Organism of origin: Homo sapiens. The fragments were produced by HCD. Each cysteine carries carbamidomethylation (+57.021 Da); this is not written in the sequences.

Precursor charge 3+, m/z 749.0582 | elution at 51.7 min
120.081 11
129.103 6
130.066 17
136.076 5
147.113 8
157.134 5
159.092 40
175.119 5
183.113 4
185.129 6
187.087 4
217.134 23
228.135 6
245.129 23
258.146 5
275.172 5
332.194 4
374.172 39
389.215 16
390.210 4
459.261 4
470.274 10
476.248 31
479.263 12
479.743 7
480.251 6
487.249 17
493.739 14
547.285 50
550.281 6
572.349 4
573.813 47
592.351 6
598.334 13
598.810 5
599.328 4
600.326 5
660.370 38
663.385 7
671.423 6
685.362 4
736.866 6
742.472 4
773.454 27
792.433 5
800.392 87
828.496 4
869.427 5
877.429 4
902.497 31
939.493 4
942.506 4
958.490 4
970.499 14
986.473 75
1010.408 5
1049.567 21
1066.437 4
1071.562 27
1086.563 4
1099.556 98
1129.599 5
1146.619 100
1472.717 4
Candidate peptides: {"REALQSDWLPFELLASGGQK": "high, 99%"}
Molecular formula: C101H157N27O31
Calculated monoisotopic mass: 2244.1539 Da
Mass error: -0.5 ppm
Organism: Homo sapiens
Neutral mass: 2244.153 Da
Matched peaks:
mz,ion
120.08,imm F
129.10,y1-H2O+
147.11,y1+
157.13,internal-AL-CO
159.09,imm W
185.13,internal-AL
217.13,internal-PF-CO
245.13,internal-PF
258.15,y2-NH3+
275.17,y2+
332.19,y3+
374.17,internal-PFE
389.22,y4+
470.27,b4+
476.25,y5+
493.74,b8++
547.29,y6+
550.28,b9++
573.81,y11++
598.33,b5+
598.81,b10++
660.37,y7+
685.36,b6+
736.87,b12++
773.45,y8+
800.39,b7+
902.50,y9+
986.47,b8+
1049.57,y10+
1071.56,a9+
1099.56,b9+
1129.60,y11-NH3+
1146.62,y11+
1472.72,b12+